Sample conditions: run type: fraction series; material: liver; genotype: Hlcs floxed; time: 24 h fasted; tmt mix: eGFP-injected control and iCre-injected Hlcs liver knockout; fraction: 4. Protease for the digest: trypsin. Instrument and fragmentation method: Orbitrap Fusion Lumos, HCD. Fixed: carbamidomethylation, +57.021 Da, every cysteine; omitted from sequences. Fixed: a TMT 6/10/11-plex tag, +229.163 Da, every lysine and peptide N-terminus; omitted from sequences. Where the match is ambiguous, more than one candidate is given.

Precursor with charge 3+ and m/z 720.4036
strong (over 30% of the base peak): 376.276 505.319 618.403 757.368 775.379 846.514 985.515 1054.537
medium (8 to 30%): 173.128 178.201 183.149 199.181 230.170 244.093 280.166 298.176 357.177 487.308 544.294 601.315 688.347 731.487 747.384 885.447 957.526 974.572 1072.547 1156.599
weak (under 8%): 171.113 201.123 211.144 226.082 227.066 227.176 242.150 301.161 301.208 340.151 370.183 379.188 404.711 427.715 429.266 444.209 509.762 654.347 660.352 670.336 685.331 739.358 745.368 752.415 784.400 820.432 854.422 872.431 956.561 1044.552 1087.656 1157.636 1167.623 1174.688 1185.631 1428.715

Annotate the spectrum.
m/z 775.379: b6+
m/z 505.319: y2+
m/z 618.403: y3+
m/z 757.368: b6-H2O+
m/z 1054.537: b9-H2O+
m/z 376.276: y1+
m/z 985.515: b8+
m/z 846.514: y5+
m/z 688.347: b5+
m/z 731.487: y4+
m/z 1072.547: b9+
m/z 544.294: b3+
m/z 280.166: int. SPL-H2O
m/z 747.384: a6+
m/z 230.170: tag ion
m/z 957.526: a8+
m/z 244.093: int. QD
m/z 974.572: y6+
m/z 601.315: b4+
m/z 357.177: int. LQD
m/z 173.128: int. LS-CO
m/z 298.176: int. SPL
m/z 199.181: int. LI-CO
m/z 183.149: int. PL-CO
m/z 487.308: y2-H2O+
m/z 670.336: b5-H2O+
m/z 1185.631: b10+
m/z 201.123: int. LS
m/z 660.352: a5+
m/z 1044.552: a9+
m/z 1428.715: b12+
m/z 429.266: b2+
m/z 654.347: int. PLSLQD
m/z 1167.623: b10-H2O+
m/z 227.176: int. LI
m/z 1174.688: y8+
m/z 301.208: b1+
m/z 444.209: int. SLQD
m/z 211.144: int. PL
m/z 872.431: b7+
m/z 854.422: b7-H2O+
m/z 956.561: y6-H2O+
m/z 1087.656: y7+
m/z 242.150: int. LQ
m/z 1157.636: a10+

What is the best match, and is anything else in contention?
AQDGSSPLSLQDLIEK [99%]